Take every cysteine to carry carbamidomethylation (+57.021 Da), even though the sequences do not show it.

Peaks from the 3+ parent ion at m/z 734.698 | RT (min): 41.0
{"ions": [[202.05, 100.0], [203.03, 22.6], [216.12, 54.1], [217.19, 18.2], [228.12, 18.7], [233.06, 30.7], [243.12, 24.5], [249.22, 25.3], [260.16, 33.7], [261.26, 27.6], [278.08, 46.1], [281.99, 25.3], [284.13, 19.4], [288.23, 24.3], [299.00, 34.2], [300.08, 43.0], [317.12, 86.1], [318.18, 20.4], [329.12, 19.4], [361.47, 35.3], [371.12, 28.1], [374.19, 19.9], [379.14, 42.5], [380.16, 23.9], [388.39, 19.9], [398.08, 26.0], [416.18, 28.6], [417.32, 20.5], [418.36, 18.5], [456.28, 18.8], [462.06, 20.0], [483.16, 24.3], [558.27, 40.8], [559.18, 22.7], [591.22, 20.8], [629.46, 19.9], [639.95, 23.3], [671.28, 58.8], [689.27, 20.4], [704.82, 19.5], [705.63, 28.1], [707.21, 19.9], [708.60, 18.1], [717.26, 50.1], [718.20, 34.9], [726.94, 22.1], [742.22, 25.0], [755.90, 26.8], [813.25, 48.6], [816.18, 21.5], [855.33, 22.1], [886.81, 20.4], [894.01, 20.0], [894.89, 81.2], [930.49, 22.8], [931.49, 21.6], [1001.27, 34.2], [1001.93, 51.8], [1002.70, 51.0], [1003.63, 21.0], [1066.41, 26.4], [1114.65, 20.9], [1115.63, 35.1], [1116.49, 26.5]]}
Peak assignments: [(260.16, "y2"), (558.27, "y5"), (930.49, "y8"), (1114.65, "y10"), (704.82, "y12++"), (755.90, "y13++"), (894.01, "y15++"), (629.46, "y16+++"), (1001.27, "y17++"), (202.05, "b2"), (317.12, "b3"), (416.18, "b4"), (243.12, "y2-NH3"), (300.08, "b3-NH3")]
Assignment: NSDVYNTMYIADKEGQIIK, 99%
PTMs: none
Chemical formula: C96H152N24O33S
Share of listed intensity explained: 26%
Backbone bonds with an ion: 9 of 18
Source protein: 2-oxoglutaramate amidase (mtnU, O31664)
Precursor neutral mass: 2201.072 Da
Order taken from the database: N1-S2, Y5-N6, M8-Y9, I10-A11, D12-E14, G15-I17, I18-K19

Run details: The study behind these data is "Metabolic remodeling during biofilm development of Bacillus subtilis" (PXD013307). Species of origin: Bacillus subtilis subsp. subtilis NCIB 3610 = ATCC 6051 = DSM 10. Recorded for this sample: strain: NCIB 3610; material: pellicle biofilm cells; time: 28 h. enzyme=trypsin. Fragmentation mode: HCD. Fragments were measured at unit resolution, so match them within 0.5 m/z.